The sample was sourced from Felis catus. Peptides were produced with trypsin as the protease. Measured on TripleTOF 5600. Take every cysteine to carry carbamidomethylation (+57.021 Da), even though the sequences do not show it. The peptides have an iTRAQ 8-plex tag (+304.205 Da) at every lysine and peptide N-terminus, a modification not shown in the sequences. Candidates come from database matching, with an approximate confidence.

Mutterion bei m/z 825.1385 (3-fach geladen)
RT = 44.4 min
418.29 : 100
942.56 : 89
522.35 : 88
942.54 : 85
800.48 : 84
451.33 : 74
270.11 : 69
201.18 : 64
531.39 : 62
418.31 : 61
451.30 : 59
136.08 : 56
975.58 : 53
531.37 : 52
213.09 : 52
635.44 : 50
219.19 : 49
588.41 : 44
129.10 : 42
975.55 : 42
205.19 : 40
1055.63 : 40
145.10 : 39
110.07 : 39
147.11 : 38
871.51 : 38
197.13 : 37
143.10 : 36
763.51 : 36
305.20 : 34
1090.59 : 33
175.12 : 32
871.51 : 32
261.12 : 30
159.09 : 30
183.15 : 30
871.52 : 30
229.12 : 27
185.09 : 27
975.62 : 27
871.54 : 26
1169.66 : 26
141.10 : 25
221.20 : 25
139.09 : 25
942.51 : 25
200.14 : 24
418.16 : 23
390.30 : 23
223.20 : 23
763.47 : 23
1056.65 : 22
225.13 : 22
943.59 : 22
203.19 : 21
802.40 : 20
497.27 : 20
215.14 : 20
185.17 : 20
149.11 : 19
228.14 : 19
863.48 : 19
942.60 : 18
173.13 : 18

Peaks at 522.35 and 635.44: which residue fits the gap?
Gap: 113.09 | Match: leucine or isoleucine (L/I) | Residue mass: 113.08

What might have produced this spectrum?
LLGPDAAINLTDPDGALAK 99%

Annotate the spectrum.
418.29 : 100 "b1"
942.56 : 89 "b7"
522.35 : 88 "y2"
942.54 : 85 "unassigned"
800.48 : 84 "b5"
451.33 : 74 "y1"
270.11 : 69 "int. GPD"
201.18 : 64 "unassigned"
531.39 : 62 "b2"
418.31 : 61 "unassigned"
451.30 : 59 "unassigned"
136.08 : 56 "unassigned"
975.58 : 53 "y7"
531.37 : 52 "unassigned"
213.09 : 52 "unassigned"
635.44 : 50 "y3"
219.19 : 49 "unassigned"
588.41 : 44 "b3"
129.10 : 42 "unassigned"
975.55 : 42 "unassigned"
205.19 : 40 "unassigned"
1055.63 : 40 "b8"
145.10 : 39 "unassigned"
110.07 : 39 "unassigned"
147.11 : 38 "unassigned"
871.51 : 38 "unassigned"
197.13 : 37 "unassigned"
143.10 : 36 "unassigned"
763.51 : 36 "y5"
305.20 : 34 "unassigned"
1090.59 : 33 "y8"
175.12 : 32 "unassigned"
871.51 : 32 "unassigned"
261.12 : 30 "unassigned"
159.09 : 30 "unassigned"
183.15 : 30 "unassigned"
871.52 : 30 "b6"
229.12 : 27 "unassigned"
185.09 : 27 "unassigned"
975.62 : 27 "unassigned"
871.54 : 26 "unassigned"
1169.66 : 26 "b9"
141.10 : 25 "unassigned"
221.20 : 25 "unassigned"
139.09 : 25 "unassigned"
942.51 : 25 "unassigned"
200.14 : 24 "unassigned"
418.16 : 23 "unassigned"
390.30 : 23 "a1"
223.20 : 23 "unassigned"
763.47 : 23 "unassigned"
1056.65 : 22 "unassigned"
225.13 : 22 "unassigned"
943.59 : 22 "unassigned"
203.19 : 21 "unassigned"
802.40 : 20 "unassigned"
497.27 : 20 "unassigned"
215.14 : 20 "unassigned"
185.17 : 20 "unassigned"
149.11 : 19 "unassigned"
228.14 : 19 "unassigned"
863.48 : 19 "unassigned"
942.60 : 18 "unassigned"
173.13 : 18 "unassigned"